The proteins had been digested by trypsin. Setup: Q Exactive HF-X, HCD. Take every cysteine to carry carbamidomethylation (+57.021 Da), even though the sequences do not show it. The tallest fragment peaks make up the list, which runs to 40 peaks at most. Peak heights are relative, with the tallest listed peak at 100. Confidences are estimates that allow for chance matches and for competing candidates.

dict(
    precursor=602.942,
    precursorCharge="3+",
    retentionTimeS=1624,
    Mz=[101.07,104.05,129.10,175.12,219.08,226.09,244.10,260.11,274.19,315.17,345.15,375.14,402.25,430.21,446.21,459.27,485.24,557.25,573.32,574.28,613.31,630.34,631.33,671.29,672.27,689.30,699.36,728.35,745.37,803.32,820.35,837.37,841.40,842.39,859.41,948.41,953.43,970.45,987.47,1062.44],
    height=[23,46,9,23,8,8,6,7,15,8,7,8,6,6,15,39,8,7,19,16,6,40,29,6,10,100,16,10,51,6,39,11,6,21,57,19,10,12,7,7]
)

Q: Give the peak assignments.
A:
- y1 +R, 175.12
- y2 +V, 274.19
- y3 +Q, 402.25
- y4 +G, 459.27
- y5 +N, 573.32
- y6 +G, 630.34
- y7 +N[Deamidated], 745.37
- y8 +N, 859.41
- y8++, 430.21
- y9 +Q, 987.47
- b3 +KGE, 315.17
- b4 +M, 446.21
- b5 +Q, 574.28
- b6 +D, 689.30
- b6++, 345.15
- b7 +M, 820.35
- b8 +Q, 948.41
- b9 +N, 1062.44
- y6-NH3, 613.31
- y7-NH3, 728.35
- y8-NH3, 842.39
- y9-NH3, 970.45
- b5-NH3, 557.25
- b6-H2O, 671.29
- b6-NH3, 672.27
- b7-NH3, 803.32
- internal QD, 244.10
- internal MQ, 260.11
- internal MQD, 375.14
- Imm-Q, 101.07
- Imm-M, 104.05

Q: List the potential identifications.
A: KGEMQDMQNN[Deamidated]GNGQVR
Match confidence: 98%
Not ruled out: -

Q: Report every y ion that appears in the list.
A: y1, y2, y3, y4, y5, y6, y7, y8 and y9.

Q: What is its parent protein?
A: Large ribosomal subunit assembly factor BipA (typA, A0A2R8A0V0, Carnobacterium divergens), residues 427 to 442 (other genes whose proteins hold it: 1).

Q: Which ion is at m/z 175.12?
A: The ion observed at m/z 175.12 is y1. It represents the last residue (R), charge 1+.

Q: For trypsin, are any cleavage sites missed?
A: It contains 1, located after K1.